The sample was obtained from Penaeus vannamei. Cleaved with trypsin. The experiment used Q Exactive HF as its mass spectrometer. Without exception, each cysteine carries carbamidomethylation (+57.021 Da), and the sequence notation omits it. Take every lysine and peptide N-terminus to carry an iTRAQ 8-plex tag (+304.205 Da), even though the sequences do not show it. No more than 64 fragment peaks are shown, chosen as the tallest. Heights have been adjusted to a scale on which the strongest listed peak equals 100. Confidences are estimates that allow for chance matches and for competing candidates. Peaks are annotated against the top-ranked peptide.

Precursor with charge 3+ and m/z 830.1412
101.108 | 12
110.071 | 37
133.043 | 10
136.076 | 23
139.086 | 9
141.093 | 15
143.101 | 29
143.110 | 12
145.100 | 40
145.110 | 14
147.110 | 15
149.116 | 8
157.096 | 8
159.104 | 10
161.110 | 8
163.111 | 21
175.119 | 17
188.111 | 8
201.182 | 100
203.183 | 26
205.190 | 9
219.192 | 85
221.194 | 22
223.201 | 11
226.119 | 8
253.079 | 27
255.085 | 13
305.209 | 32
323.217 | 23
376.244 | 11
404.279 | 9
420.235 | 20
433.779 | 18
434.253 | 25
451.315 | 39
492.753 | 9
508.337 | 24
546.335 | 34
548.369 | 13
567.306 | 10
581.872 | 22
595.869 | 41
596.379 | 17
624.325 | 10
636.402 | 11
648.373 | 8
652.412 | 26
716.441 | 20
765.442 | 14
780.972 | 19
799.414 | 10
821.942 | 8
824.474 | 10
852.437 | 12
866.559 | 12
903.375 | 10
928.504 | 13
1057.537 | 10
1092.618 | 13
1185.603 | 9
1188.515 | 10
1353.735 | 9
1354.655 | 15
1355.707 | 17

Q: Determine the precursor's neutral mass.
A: Subtract 1.00728 from the m/z and multiply the result by 3: 2487.402 Da.

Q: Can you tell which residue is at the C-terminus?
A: K, lysine.

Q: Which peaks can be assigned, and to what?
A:
y1 +K 451.315
y2 +G 508.337
y3 +Q 636.402
y4 +E 765.442
y5 +Y 928.504
y6 +E 1057.537
y7 +Q 1185.603
b1 +E 434.253
b2 +K 866.559
b2 2+ 433.779
b4 2+ +PQ 546.335
b5 2+ +V 595.869
b6 2+ +I 652.412
b7 2+ +Q 716.441
b8 2+ +E 780.972
precursor-NH3 3+ 824.474
imm Y 136.076
whole tag 305.209

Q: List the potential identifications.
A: EKPQVIQEYEQGK (prob. 99%)

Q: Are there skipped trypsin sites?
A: Missed sites: 0.

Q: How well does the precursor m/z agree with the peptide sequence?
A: Theoretical m/z = 830.1440, thus error = -3.4 ppm.